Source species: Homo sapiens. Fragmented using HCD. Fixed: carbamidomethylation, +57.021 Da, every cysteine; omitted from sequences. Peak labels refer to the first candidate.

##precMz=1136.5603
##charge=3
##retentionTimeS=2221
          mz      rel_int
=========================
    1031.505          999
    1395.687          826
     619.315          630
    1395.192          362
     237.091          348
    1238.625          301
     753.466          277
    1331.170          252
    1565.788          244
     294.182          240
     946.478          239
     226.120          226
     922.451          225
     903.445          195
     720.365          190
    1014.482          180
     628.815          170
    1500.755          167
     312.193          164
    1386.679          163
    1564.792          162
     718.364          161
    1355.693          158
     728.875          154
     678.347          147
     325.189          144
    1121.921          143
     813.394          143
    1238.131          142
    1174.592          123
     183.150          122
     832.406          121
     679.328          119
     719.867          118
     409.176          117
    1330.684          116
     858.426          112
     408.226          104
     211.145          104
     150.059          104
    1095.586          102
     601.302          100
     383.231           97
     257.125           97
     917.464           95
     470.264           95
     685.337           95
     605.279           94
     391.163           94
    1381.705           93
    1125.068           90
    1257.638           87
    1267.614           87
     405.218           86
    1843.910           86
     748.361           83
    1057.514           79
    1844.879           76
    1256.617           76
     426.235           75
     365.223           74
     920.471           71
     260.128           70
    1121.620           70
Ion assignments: 150.059 (y1), 237.091 (y2), 409.176 (y4), 619.315 (y6), 748.361 (y7), 1564.792 (y15), 605.279 (b5), 718.364 (b6), 832.406 (b7), 903.445 (b8), 1031.505 (b9), 1256.617 (b11), 628.815 (b11^2), 1355.693 (b12), 678.347 (b12^2), 728.875 (b13^2), 858.426 (b15^2), 1843.910 (b16), 922.451 (b16^2), 1238.131 (b22^2), 1330.684 (b24^2), 1395.192 (b25^2), 391.163 (y4-H2O), 601.302 (y6-H2O), 1014.482 (b9-NH3), 1238.625 (b11-H2O), 719.867 (b13-H2O^2), 720.365 (b13-NH3^2), 1257.638 (b23-H2O^2), 1386.679 (b25-NH3^2), 183.150 (int(PL-CO)), 211.145 (int(PL)), 226.120 (int(PQ)), 257.125 (int(QQ)), 260.128 (int(TAS)), 294.182 (int(PLT-H2O)), 312.193 (int(PLT)), 325.189 (int(PQV)), 383.231 (int(PLTA)), 426.235 (int(PQVT)), 470.264 (int(PLTAS)), 685.337 (int(PQVTMQ)), 1395.687 (b25^2 13C), 1565.788 (y15 13C)
Proposed peptide: NPQQHLNAQPQVTMQQPAVHVQGQEPLTASM
Certainty: near certain, 99%
Formula: C144H231N45O47S2
Error: +2.4 ppm
Cleavages seen: 16 of 30
Protein match: Polyadenylate-binding protein 1 (PABPC1, P11940)
Protein positions: 519-549
Protein's organism: Homo sapiens
Observed mass: 3406.659 Da